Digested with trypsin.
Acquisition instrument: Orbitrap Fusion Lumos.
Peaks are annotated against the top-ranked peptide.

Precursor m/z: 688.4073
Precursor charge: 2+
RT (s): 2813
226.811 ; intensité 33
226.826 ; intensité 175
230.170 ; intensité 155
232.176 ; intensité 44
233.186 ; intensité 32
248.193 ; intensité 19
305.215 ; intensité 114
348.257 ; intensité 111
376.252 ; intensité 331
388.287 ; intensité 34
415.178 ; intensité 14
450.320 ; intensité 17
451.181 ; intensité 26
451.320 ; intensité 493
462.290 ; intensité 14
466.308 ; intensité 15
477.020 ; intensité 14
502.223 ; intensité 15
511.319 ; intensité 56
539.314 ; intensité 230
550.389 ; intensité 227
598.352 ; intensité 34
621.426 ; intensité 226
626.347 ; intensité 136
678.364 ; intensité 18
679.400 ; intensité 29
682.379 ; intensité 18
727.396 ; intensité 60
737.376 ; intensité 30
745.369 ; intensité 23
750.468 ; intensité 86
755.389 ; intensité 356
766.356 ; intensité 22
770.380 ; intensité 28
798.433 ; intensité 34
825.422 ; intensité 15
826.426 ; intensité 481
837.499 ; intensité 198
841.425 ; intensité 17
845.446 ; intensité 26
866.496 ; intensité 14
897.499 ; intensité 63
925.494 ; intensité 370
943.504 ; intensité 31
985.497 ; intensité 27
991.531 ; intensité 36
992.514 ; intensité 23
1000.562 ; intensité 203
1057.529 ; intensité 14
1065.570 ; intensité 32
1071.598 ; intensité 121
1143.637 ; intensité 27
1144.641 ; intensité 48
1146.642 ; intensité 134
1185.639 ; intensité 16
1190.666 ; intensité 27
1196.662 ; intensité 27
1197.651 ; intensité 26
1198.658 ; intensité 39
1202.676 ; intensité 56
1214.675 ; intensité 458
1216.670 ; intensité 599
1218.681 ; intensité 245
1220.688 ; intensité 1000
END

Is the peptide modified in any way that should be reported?
Yes - a TMTpro tag on the N-terminus and a TMTpro tag on K7.

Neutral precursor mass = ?
1374.800 Da = 2 × (m/z − 1.00728).

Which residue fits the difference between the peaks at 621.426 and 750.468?
The gap is 129.042, which matches glutamate (E), residue mass 129.043.

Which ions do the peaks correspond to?
y1 at 451.320, y2 at 550.389, y3 at 621.426, y4 at 750.468, y5 at 837.499, y6 at 1000.562, b1 at 376.252, b2 at 539.314, b3 at 626.347, b4 at 755.389, b5 at 826.426, b6 at 925.494, b4-H2O at 737.376, a1 at 348.257, a2 at 511.319, a3 at 598.352, a4 at 727.396, a5 at 798.433, a6 at 897.499, precursor-H2O^2+ at 679.400, int. YSEA at 451.181, cleaved tag at 305.215

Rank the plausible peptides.
[TMTpro]-AYSEAVK[TMTpro]
Chance of being right: 99%

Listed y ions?
y1, y2, y3, y4, y5 and y6.

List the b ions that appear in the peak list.
b1, b2, b3, b4, b5 and b6.